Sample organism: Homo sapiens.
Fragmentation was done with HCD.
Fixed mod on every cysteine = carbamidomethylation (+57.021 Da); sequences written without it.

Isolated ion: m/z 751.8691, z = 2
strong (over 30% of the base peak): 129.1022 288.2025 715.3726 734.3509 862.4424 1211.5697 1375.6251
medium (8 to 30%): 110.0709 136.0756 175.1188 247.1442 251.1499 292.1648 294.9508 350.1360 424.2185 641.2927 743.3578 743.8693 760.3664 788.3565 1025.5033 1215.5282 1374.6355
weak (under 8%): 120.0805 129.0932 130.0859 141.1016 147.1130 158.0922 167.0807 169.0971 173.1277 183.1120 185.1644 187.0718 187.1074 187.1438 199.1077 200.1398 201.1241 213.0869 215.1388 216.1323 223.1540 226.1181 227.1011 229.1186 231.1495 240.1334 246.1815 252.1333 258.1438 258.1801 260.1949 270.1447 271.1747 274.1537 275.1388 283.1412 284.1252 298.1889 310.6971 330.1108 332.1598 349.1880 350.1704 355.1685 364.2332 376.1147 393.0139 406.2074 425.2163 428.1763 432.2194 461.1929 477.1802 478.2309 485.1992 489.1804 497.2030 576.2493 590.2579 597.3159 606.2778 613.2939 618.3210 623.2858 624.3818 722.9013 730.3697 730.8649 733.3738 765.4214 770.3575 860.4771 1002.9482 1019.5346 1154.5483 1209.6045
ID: KYGEYFPGTGDLR (0.99)
Modified residues: none | Mass error: +2.3 ppm | Residues whose order the peaks leave open: G8-D11
Explained peaks: 288.2025: y2, 715.3726: y7, 1211.5697: y11, 862.4424: y8, 1025.5033: y9, 1374.6355: y12, 136.0756: Imm-Y, 1215.5282: b11, 788.3565: b6, 175.1188: y1, 350.1360: YGE internal, 292.1648: b2, 760.3664: a6, 743.3578: p-NH3^2, 641.2927: b5, 497.2030: GEYF internal, 1154.5483: y10, 120.0805: Imm-F, 274.1537: b2-H2O, 618.3210: y6, 770.3575: b6-H2O, 428.1763: PGTGD internal, 332.1598: b3-NH3, 478.2309: b4, 613.2939: a5, 275.1388: b2-NH3, 187.0718: GE internal, 623.2858: b5-H2O, 158.0922: y1-NH3, 349.1880: b3, 201.1241: DL-CO internal, 271.1747: y2-NH3, 229.1186: DL internal